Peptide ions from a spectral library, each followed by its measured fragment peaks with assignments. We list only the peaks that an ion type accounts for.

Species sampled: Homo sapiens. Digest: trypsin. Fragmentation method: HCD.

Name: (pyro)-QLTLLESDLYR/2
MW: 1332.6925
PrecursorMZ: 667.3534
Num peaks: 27
102.055 3 E immonium
136.076 12 Y immonium
158.093 4 y_1-NH3
175.119 21 y_1
187.144 15 internal LT-CO
197.128 5 a_2
199.181 11 internal LL-CO
215.139 13 internal LT
225.123 4 b_2
227.175 6 internal LL
243.135 5 internal LE
298.177 4 a_3
308.160 6 b_3-H2O
321.156 4 y_2-NH3
326.171 40 b_3
332.108 3 internal ESD
338.181 6 y_2
411.262 23 a_4
421.246 23 b_4-H2O
439.255 28 b_4
451.268 19 y_3
566.293 7 y_4
653.324 50 y_5
764.355 12 y_6-H2O
782.366 100 y_6
895.450 78 y_7
1008.526 12 y_8
Confidence in the match: 99%

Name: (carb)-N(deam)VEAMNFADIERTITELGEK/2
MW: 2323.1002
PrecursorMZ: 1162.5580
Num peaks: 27
129.102 29 y_1-H2O
130.086 25 y_1-NH3
147.113 61 y_1
187.071 10 internal AD
258.145 31 y_2-H2O
276.156 25 y_2
333.177 100 y_3
428.251 10 y_4-H2O
446.261 79 y_4
571.219 10 b_5-H2O
575.306 28 y_5
589.230 27 b_5
676.352 43 y_6
850.340 26 b_7
868.445 17 y_15(2+)
890.479 14 y_8
1046.586 24 y_9
1154.053 14 precursor-NH3(2+)
1175.624 16 y_10
1288.716 48 y_11
1403.738 47 y_12
1457.754 12 y_13-NH3
1474.775 57 y_13
1621.850 27 y_14
1717.879 10 y_15-H2O
1735.884 25 y_15
1878.859 21 b_16
Confidence in the match: 99%

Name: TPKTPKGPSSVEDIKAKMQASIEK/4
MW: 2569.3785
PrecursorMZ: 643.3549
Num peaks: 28
101.071 13 Q immonium
102.055 10 E immonium
104.053 11 M immonium
129.102 100 y_1-H2O
130.086 12 y_1-NH3
147.113 17 y_1
171.112 14 a_2
199.108 6 b_2
258.144 5 y_2-H2O
276.154 10 y_2
327.201 6 b_3
428.252 5 b_4
567.321 5 y_10(2+)
618.088 13 y_23(4+)
623.865 21 y_11(2+)
653.827 5 b_13-H2O(2+)
662.843 10 b_13(2+)
675.365 5 y_6
715.049 10 y_20(3+)
745.894 4 y_13(2+)
748.736 4 y_21(3+)
788.390 10 y_7-H2O
791.422 5 y_22(3+)
806.406 15 y_7
882.470 10 y_16(2+)
934.506 6 y_8
959.509 5 y_18(2+)
1005.533 16 y_9
Confidence in the match: 99%